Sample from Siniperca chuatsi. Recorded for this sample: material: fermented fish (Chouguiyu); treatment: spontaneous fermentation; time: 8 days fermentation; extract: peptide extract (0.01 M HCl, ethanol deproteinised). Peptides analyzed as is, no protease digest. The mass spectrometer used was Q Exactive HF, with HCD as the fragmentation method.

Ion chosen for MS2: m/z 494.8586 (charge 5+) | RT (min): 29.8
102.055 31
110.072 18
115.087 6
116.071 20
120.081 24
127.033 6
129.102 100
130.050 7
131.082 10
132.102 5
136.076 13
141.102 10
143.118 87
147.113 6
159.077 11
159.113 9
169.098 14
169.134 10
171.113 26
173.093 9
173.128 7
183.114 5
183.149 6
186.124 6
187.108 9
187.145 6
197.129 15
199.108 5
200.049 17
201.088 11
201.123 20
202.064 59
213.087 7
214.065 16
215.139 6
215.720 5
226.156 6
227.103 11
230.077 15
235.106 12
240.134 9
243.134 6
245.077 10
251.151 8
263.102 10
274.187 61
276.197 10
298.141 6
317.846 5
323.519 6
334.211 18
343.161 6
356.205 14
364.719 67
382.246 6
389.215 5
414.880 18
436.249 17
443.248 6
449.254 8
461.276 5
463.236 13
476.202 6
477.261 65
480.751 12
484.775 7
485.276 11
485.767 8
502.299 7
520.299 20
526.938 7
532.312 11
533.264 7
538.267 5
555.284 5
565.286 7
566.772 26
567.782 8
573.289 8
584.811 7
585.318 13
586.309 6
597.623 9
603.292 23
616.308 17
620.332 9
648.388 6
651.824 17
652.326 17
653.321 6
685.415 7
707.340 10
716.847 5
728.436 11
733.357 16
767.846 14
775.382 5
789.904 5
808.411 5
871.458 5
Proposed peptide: KKEVKEEPAEAVGDWRKNIED
Match confidence: 0.90
PTMs: none | Calculated monoisotopic mass: 2469.2500 Da | Intensity explained: 22% | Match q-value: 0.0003 | Source protein: Troponin I (B9VJM2) | Position in protein: 140-160 | Observed mass: 2469.257 Da | Order taken from the database: E3-E7, W15-D21
Ions assigned: 102.055 [immonium E], 129.102 [b2^2+], 245.077 [y2-H2O], 323.519 [b8^3+], 436.249 [b7^2+], 480.751 [y7^2+], 484.775 [b8^2+], 520.299 [b9^2+], 538.267 [y8^2+], 566.772 [y9^2+], 584.811 [b10^2+], 616.308 [y10^2+], 620.332 [b11^2+], 651.824 [y11^2+], 652.326 [y11^2+ isotope], 707.340 [y12-H2O^2+]